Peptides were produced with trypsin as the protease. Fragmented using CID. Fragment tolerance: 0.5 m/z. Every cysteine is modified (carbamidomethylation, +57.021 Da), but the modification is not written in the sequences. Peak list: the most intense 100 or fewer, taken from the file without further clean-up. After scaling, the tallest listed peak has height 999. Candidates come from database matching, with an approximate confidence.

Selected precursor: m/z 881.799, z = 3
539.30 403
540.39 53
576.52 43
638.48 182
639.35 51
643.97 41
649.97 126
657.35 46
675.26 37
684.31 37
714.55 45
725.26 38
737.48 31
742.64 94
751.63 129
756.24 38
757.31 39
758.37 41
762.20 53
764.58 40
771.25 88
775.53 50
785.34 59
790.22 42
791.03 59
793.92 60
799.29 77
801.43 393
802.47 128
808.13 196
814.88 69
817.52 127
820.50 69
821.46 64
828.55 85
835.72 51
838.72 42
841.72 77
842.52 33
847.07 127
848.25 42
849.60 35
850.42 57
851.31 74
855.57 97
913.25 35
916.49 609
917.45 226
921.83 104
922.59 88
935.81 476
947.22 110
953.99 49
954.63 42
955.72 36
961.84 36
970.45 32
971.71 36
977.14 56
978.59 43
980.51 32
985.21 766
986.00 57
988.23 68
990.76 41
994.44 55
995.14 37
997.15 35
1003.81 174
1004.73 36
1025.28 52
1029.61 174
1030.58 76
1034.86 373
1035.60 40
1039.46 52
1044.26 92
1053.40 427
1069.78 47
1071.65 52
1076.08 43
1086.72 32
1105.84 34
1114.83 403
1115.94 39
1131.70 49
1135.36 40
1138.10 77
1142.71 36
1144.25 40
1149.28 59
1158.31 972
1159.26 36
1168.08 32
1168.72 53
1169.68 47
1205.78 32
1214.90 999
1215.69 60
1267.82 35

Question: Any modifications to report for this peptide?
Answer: Negative.

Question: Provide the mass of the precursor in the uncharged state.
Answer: Using (m/z − 1.00728) × 3, the mass is 2642.375 Da.

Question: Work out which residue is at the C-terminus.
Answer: Arginine [R].

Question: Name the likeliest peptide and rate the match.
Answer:
  SQLSCVVVDDIERLLDYVPIGPR (prob. 99%)

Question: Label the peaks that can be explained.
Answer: 539.30: y5, 540.39: y5 isotope, 638.48: y6, 639.35: y6 isotope, 649.97: y11++, 675.26: b6, 751.63: b13++, 771.25: y13++, 801.43: y7, 802.47: y7 isotope, 808.13: b14++, 828.55: y14++, 855.57: b15-H2O++ or b8-H2O, 916.49: y8, 917.45: y8 isotope, 921.83: b16++, 935.81: y16++, 970.45: b9-H2O, 985.21: y17++, 1003.81: b17++, 1029.61: y9, 1030.58: y9 isotope, 1034.86: y18++, 1044.26: b18-H2O++, 1053.40: b18++, 1114.83: y19++, 1142.71: y10, 1158.31: y20++ or b20++, 1214.90: y21++

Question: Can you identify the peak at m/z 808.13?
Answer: m/z 808.13 = b14++; the first 14 residues (SQLSCVVVDDIERL), charge 2+.